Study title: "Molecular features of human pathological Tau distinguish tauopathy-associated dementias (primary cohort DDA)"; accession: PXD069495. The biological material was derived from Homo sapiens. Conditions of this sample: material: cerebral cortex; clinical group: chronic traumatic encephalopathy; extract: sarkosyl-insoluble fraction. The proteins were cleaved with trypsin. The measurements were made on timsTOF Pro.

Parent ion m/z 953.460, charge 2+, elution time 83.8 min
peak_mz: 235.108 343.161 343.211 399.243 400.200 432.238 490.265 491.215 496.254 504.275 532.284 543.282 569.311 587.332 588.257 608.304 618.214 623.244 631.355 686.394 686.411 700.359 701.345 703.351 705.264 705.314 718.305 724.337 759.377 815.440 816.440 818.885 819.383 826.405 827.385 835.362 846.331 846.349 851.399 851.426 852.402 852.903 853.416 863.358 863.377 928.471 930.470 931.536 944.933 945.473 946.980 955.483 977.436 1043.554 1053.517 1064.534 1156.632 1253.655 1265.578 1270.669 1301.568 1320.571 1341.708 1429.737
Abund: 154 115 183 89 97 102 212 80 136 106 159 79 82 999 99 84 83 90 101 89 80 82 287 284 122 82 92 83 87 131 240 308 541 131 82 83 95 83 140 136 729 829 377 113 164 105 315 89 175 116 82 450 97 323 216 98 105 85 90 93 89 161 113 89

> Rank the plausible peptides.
{"GSMSDSANILDEVPFPAR": "confident"}

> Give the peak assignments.
587.332  y5
1043.554  y9
930.470  y8
343.211  y3
944.933  prec-NH3++
815.440  y7
863.358  b9
1341.708  y12
1156.632  y10
846.331  b9-NH3
1270.669  y11
1301.568  b13-H2O
686.394  y6
1253.655  y11-NH3
618.214  b7-H2O
835.362  a9

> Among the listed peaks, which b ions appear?
b9.

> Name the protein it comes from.
Membrane protein MLC1 (MLC1, Q15049), residues 176 to 193.

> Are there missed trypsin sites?
Missed sites: 0.